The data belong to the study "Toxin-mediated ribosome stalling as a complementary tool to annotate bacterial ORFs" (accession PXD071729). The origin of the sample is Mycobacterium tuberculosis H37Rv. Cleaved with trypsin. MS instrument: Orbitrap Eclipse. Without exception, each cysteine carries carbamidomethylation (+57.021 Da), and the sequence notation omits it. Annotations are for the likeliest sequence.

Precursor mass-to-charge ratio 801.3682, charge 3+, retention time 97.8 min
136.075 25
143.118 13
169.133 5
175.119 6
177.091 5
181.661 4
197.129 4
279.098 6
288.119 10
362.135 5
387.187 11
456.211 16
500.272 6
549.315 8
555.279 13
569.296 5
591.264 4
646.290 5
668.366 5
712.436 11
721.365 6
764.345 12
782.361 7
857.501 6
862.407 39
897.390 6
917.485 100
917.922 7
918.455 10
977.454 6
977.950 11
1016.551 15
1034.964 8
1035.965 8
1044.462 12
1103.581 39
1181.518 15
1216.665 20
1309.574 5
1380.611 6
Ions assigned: Imm-Y 136.075, a2 143.118, y1 175.119, y10++ 591.264, y11-H2O++ 646.290, y13++ 764.345, y7 782.361, y15++ 862.407, y8 897.390, y16-H2O++ 917.922, y17++ 977.454, y17++ iso1 977.950, y18++ 1034.964, y9 1044.462, y10 1181.518, y11 1309.574, y12 1380.611
First choice: GLYDTEPVFAQHFDTCAAGFR
Estimated confidence: 99%
PTMs: only the fixed ones | Formula: C108H152N28O33S | Cleavages seen: 11 of 20 | Protein: Phenolphthiocerol/phthiocerol polyketide synthase subunit E (ppsE, P9WQE1) | Neutral mass: 2401.083 Da
Looks chimeric with: TGEVLSVPVGDGFLGR (2+), giving b3 288.119, b4 387.187, b5 500.272, y5 549.315, y7 721.365, y9 917.485, y10 1016.551, y11 1103.581, y12 1216.665